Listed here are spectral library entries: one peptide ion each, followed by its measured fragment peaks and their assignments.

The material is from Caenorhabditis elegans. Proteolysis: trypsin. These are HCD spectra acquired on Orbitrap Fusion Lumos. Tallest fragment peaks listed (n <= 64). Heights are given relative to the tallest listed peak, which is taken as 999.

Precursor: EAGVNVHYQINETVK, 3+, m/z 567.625
• 110.071=58 [imm. H]
• 129.102=270 [y1-H2O]
• 147.113=79 [y1]
• 155.082=149
• 157.098=38
• 173.092=141 [a2]
• 173.129=53
• 183.076=153 [b2-H2O]
• 185.165=460
• 186.124=67
• 201.123=66
• 212.103=41
• 213.160=175
• 237.136=67
• 246.182=51 [y2]
• 271.140=75 [int. GVN]
• 275.171=43
• 301.130=41
• 311.173=270
• 328.188=150
• 333.168=52
• 339.168=48 [b4-H2O]
• 347.230=60 [y3]
• 351.179=120 [int. NVH]
• 358.161=49
• 364.177=42
• 403.231=54
• 412.220=52
• 459.251=49 [y4-NH3]
• 514.244=50 [int. NVHY]
• 520.246=41
• 521.230=38
• 558.813=121
• 590.317=126 [y5]
• 593.308=283
• 615.830=124 [y10++]
• 620.826=51
• 642.302=45
• 655.335=37
• 655.826=52
• 664.339=123 [y11-NH3++]
• 672.852=455 [y11++]
• 678.331=43
• 678.838=59
• 695.339=208
• 703.403=146 [y6]
• 722.386=82 [y12++]
• 742.386=39 [y13-NH3++]
• 750.897=229 [y13++]
• 752.436=39
• 753.454=48
• 786.908=38
• 804.397=36
• 807.439=101
• 808.424=175
• 814.432=57 [y7-NH3]
• 831.460=153 [y7]
• 923.451=999
• 923.661=40
• 935.502=53
• 980.439=41
• 994.526=382 [y8]
• 1022.519=141
• 1131.585=132 [y9]
Posterior probability: 99%

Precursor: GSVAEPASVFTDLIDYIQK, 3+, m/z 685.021
• 120.081=287 [imm. F]
• 129.103=96 [y1-H2O]
• 136.076=194 [imm. Y]
• 147.113=148 [y1]
• 178.238=210
• 178.255=203
• 181.489=87
• 225.044=139
• 226.120=269 [b3-H2O]
• 238.120=112 [int. PAS-H2O]
• 239.095=289
• 256.131=113 [int. PAS]
• 258.144=170 [y2-NH3]
• 262.142=265
• 275.173=142 [y2]
• 287.572=106
• 299.061=102
• 337.191=132
• 355.073=349
• 356.072=454
• 356.413=106
• 359.031=596
• 360.031=634
• 380.154=144
• 429.093=548
• 430.092=999
• 503.232=118
• 532.482=121
• 536.649=110
• 551.320=249 [y4]
• 609.329=260
• 666.353=409 [y5]
• 676.305=152
• 676.811=204
• 680.362=323
• 779.431=401 [y6]
• 780.444=194
• 793.359=154
• 827.435=276
• 828.438=353
• 892.529=202 [y7]
• 1007.537=195 [y8]
• 1108.585=178 [y9]
• 1255.651=127 [y10]
• 1256.644=148 [y10 iso1]
• 1330.730=268
• 1331.706=446
• 1499.392=115
Posterior probability: 99%

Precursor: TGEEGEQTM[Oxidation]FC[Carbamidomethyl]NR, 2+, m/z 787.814
• 148.069=663
• 151.576=355
• 159.077=532 [b2]
• 170.609=407
• 175.121=489 [y1]
• 178.241=880
• 187.073=507
• 225.428=447
• 232.337=450
• 288.121=694 [b3]
• 336.866=544
• 396.431=439
• 449.197=576 [y3]
• 623.256=514
• 743.314=951
• 844.354=612 [y6]
• 972.413=999 [y7]
• 1002.493=689
• 1158.489=632 [y9]
• 1574.759=504
Posterior probability: 99%

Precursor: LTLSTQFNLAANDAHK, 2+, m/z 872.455
• 110.071=93 [imm. H]
• 129.103=66 [y1-H2O]
• 147.114=63 [y1]
• 178.238=122
• 178.255=127
• 187.145=197 [a2]
• 189.088=87 [int. ST]
• 197.129=227 [b2-H2O]
• 201.124=70 [int. LS]
• 209.103=77 [int. AH]
• 215.140=376 [b2]
• 230.114=135 [int. TQ]
• 266.160=166 [y2-H2O]
• 267.109=120
• 268.869=61
• 269.091=66
• 284.170=328 [y2]
• 310.214=310 [b3-H2O]
• 320.183=66
• 355.211=235 [y3]
• 380.197=107
• 385.212=118
• 397.246=114 [b4-H2O]
• 415.257=105 [b4]
• 470.239=154 [y4]
• 479.268=157
• 480.278=153
• 487.253=85
• 548.270=87
• 584.283=239 [y5]
• 592.352=128
• 655.318=587 [y6]
• 656.310=77
• 691.331=74
• 701.814=97
• 726.357=809 [y7]
• 739.365=80
• 743.233=67
• 760.376=66
• 798.374=74
• 821.415=78
• 839.442=365 [y8]
• 854.454=95
• 926.265=77
• 936.457=158 [y9-NH3]
• 953.485=704 [y9]
• 954.470=229
• 1083.523=180 [y10-NH3]
• 1100.552=999 [y10]
• 1151.494=242
• 1152.465=99
• 1210.614=69 [y11-H2O]
• 1211.583=266 [y11-NH3]
• 1228.611=392 [y11]
• 1264.571=100
• 1329.656=487 [y12]
• 1330.679=133
• 1398.662=135
• 1399.661=142 [y13-NH3]
• 1416.692=543 [y13]
• 1529.767=136 [y14]
• 1594.660=74
• 1621.684=76
• 1737.544=69
Posterior probability: 99%